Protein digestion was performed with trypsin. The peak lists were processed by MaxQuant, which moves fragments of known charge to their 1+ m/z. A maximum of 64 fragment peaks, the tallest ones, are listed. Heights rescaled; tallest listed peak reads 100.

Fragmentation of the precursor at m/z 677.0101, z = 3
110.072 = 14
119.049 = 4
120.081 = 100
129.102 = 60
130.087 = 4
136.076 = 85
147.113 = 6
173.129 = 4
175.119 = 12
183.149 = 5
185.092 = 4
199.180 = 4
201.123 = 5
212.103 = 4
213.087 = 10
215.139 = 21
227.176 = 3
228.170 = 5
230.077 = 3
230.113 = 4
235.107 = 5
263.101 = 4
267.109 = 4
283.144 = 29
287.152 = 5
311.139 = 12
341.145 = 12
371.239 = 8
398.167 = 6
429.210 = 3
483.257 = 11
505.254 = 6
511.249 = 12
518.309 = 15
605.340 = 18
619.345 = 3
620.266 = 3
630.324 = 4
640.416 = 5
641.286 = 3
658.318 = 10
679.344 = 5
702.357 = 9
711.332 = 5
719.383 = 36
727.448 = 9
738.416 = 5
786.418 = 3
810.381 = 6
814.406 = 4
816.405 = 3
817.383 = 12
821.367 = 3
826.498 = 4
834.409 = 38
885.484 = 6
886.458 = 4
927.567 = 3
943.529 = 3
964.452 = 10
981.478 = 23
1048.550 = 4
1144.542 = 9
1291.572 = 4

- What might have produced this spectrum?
  VKPDQGLFYFDNSFRPV (0.99)

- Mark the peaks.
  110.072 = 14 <n/a>
119.049 = 4 <n/a>
120.081 = 100 <Imm-F>
129.102 = 60 <n/a>
130.087 = 4 <n/a>
136.076 = 85 <Imm-Y>
147.113 = 6 <n/a>
173.129 = 4 <n/a>
175.119 = 12 <n/a>
183.149 = 5 <n/a>
185.092 = 4 <int PD-CO>
199.180 = 4 <n/a>
201.123 = 5 <n/a>
212.103 = 4 <n/a>
213.087 = 10 <int PD>
215.139 = 21 <y2+>
227.176 = 3 <n/a>
228.170 = 5 <b2+>
230.077 = 3 <int DN>
230.113 = 4 <n/a>
235.107 = 5 <int SF>
263.101 = 4 <int FD>
267.109 = 4 <n/a>
283.144 = 29 <int FY-CO>
287.152 = 5 <n/a>
311.139 = 12 <int FY>
341.145 = 12 <int PDQ>
371.239 = 8 <y3+>
398.167 = 6 <int PDQG>
429.210 = 3 <n/a>
483.257 = 11 <n/a>
505.254 = 6 <int NSFR>
511.249 = 12 <int PDQGL>
518.309 = 15 <y4+>
605.340 = 18 <y5+>
619.345 = 3 <n/a>
620.266 = 3 <n/a>
630.324 = 4 <n/a>
640.416 = 5 <n/a>
641.286 = 3 <n/a>
658.318 = 10 <int PDQGLF>
679.344 = 5 <n/a>
702.357 = 9 <y6-NH3+>
711.332 = 5 <n/a>
719.383 = 36 <y6+>
727.448 = 9 <n/a>
738.416 = 5 <b7+>
786.418 = 3 <n/a>
810.381 = 6 <n/a>
814.406 = 4 <n/a>
816.405 = 3 <y7-H2O+>
817.383 = 12 <y7-NH3+>
821.367 = 3 <n/a>
826.498 = 4 <n/a>
834.409 = 38 <y7+>
885.484 = 6 <b8+>
886.458 = 4 <n/a>
927.567 = 3 <n/a>
943.529 = 3 <n/a>
964.452 = 10 <y8-NH3+>
981.478 = 23 <y8+>
1048.550 = 4 <b9+>
1144.542 = 9 <y9+>
1291.572 = 4 <n/a>

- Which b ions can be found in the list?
  b2, b7, b8 and b9.

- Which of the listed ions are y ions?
  y2, y3, y4, y5, y6, y7, y8 and y9.